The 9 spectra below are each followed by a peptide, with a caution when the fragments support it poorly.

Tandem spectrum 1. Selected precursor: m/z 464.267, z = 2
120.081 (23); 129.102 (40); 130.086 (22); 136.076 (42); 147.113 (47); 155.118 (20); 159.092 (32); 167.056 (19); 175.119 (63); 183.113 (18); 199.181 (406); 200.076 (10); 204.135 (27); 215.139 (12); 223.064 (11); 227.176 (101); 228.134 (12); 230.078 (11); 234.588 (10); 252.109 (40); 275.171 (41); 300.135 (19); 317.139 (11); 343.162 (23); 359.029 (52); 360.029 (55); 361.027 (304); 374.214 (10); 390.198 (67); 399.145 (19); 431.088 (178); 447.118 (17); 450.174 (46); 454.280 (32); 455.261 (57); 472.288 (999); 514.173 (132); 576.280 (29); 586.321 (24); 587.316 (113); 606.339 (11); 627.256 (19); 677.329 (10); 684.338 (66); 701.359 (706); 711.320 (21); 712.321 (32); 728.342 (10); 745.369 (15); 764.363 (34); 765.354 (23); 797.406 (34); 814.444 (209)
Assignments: y1 = 175.119, y4 = 472.288, y5 = 587.316, y6 = 701.359, y7 = 814.444, b2 = 227.176, y4-H2O = 454.280, y4-NH3++ = 228.134, y6-NH3 = 684.338, a2 = 199.181, parent-H2O++ = 455.261, int(ND) = 230.078, int(LND) = 343.162
Interpretation: LLNDPTVR
Probability: 0.95
Formula: C40H70N12O13

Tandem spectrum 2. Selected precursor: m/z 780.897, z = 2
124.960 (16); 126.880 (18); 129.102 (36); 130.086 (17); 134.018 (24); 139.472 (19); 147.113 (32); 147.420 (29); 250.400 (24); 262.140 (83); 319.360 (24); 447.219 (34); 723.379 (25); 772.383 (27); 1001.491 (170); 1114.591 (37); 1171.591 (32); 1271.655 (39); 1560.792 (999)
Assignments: y1 = 147.113, y2 = 262.140, y4 = 447.219, y13++ = 723.379, b9 = 1001.491, b10 = 1114.591, b11 = 1171.591, y1-H2O = 129.102, y1-NH3 = 130.086, y12-H2O = 1271.655, parent-NH3++ = 772.383, parent = 1560.792
Interpretation: DRLLAESSELGQDK
Probability: 0.90
Formula: C64H109N19O26

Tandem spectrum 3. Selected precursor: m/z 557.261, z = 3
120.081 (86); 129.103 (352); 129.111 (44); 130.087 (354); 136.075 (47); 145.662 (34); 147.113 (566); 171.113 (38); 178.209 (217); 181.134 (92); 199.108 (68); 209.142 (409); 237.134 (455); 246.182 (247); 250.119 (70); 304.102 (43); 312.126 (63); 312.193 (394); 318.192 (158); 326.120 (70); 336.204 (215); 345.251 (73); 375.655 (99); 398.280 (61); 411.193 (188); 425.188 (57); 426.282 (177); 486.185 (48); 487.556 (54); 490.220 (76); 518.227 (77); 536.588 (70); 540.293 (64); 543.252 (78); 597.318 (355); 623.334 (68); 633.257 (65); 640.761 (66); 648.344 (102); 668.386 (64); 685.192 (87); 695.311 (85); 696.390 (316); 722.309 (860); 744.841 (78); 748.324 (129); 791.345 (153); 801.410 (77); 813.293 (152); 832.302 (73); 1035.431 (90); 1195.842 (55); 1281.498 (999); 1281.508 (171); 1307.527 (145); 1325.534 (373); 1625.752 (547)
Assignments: y1 = 147.113, y2 = 246.182, y6 = 648.344, b6 = 722.309, b7++ = 411.193, y1-H2O = 129.103, y1-NH3 = 130.087, b2-H2O++ = 120.081
Interpretation: KQM[Oxidation]C[Carbamidomethyl]GTVGSGAMAEVK
Probability: 0.75

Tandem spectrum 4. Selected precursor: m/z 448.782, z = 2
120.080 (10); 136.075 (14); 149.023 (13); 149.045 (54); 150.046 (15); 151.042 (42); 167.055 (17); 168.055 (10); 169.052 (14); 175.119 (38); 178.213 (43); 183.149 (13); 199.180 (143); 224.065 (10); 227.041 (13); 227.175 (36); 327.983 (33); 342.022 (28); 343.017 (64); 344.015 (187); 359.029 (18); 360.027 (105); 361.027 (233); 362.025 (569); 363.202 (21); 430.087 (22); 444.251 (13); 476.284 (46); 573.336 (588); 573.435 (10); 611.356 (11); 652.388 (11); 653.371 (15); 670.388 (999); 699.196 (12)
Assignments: y1 = 175.119, y3 = 363.202, y4 = 476.284, y5 = 573.336, y6 = 670.388, b2 = 227.175, a2 = 199.180
Interpretation: IIPPITSR
Probability: 0.85
Formula: C41H73N11O11

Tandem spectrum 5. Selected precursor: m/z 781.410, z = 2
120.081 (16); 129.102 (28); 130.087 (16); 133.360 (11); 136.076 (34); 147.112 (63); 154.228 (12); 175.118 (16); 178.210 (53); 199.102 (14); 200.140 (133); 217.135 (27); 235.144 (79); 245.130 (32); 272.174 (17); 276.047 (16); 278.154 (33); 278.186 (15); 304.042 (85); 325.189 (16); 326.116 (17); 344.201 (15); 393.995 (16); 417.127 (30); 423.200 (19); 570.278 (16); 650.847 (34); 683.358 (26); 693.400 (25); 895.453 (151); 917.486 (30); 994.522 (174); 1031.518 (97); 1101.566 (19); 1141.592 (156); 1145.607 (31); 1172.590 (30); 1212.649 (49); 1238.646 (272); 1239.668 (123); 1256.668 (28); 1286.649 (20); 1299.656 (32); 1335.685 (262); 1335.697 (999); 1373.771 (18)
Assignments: none made
Interpretation: no peptide assigned

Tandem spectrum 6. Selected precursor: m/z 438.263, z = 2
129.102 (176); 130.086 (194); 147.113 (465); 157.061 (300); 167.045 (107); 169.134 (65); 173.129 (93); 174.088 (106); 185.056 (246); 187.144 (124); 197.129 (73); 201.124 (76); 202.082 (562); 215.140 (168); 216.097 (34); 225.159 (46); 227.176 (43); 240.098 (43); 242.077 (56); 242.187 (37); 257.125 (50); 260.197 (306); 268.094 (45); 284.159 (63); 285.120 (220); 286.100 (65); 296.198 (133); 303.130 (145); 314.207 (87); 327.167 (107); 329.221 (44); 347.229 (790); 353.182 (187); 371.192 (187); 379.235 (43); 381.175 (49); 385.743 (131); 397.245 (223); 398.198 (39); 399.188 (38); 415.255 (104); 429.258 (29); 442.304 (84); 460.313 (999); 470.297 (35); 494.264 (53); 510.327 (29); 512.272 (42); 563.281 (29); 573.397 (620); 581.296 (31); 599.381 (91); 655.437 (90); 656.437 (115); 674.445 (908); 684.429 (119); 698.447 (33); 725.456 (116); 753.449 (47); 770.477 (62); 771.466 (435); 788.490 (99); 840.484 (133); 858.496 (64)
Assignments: y1 = 147.113, y2 = 260.197, y3 = 347.229, y4 = 460.313, y5 = 573.397, y6 = 674.445, y7 = 788.490, b2 = 202.082, b3 = 303.130, y1-H2O = 129.102, y1-NH3 = 130.086, y2-H2O = 242.187, y3-H2O = 329.221, y4-H2O = 442.304, y6-H2O = 656.437, y7-H2O = 770.477, y7-NH3 = 771.466, y7-H2O++ = 385.743, b2-NH3 = 185.056, b3-H2O = 285.120, b4-NH3 = 399.188, b5-NH3 = 512.272, a2 = 174.088, parent-H2O++ = 429.258, int(LS-CO) = 173.129, int(TL-CO) = 187.144, int(TL-H2O) = 197.129, int(LS) = 201.124, int(TL) = 215.140, int(NT) = 216.097, int(LL) = 227.176, int(LLS-H2O) = 296.198, int(LLS) = 314.207, int(TLLS) = 415.255
Interpretation: SNTLLSIK
Probability: 0.99
Formula: C38H70N10O13

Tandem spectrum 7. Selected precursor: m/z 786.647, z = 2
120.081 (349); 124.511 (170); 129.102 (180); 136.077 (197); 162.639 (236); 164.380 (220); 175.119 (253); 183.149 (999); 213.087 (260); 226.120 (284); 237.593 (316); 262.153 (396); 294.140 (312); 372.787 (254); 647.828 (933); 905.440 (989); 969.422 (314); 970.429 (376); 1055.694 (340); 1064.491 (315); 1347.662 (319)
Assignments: none made
Interpretation: none found

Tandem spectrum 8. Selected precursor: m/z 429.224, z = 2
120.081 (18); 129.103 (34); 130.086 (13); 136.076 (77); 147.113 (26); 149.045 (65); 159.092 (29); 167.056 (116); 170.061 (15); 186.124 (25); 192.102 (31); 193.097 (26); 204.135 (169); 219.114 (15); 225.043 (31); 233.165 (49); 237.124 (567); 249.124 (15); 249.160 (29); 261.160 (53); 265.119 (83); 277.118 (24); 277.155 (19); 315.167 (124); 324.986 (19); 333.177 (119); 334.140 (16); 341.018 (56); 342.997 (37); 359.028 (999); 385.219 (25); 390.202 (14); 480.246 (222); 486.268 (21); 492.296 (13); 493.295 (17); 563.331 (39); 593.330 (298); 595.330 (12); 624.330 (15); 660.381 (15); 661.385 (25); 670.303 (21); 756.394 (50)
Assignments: y1 = 147.113, y2 = 204.135, y3 = 333.177, y4 = 480.246, y5 = 593.330, y6 = 756.394, b2 = 265.119, y1-H2O = 129.103, y1-NH3 = 130.086, y2-H2O = 186.124, y3-H2O = 315.167, a2 = 237.124, int(IF-CO) = 233.165, int(FE-CO) = 249.124, int(YI-CO) = 249.160, int(IF) = 261.160, int(FE) = 277.118, int(YI) = 277.155, int(FEG) = 334.140, int(IFE) = 390.202, imm F = 120.081, imm Y = 136.076
Interpretation: TYIFEGK
Probability: 0.98
Formula: C41H60N8O12

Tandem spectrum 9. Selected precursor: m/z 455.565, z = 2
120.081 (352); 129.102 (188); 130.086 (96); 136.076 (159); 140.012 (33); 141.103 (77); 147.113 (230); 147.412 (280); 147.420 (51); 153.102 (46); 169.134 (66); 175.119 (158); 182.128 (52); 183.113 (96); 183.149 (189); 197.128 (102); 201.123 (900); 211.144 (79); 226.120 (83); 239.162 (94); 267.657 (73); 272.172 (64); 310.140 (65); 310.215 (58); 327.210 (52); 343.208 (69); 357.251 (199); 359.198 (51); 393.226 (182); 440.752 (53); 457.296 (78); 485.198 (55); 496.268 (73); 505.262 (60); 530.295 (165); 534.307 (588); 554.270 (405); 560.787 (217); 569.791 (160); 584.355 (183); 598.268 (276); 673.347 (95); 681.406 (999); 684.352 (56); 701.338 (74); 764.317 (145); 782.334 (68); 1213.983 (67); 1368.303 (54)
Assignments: none made
Interpretation: none found

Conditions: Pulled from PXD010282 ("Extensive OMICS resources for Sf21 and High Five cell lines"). Species listed for the study: Spodoptera frugiperda and Trichoplusia ni. The protein sample was treated with trypsin for digestion. Peaks come from MaxQuant's processed lists, in which most multiply charged fragments are given as 1+.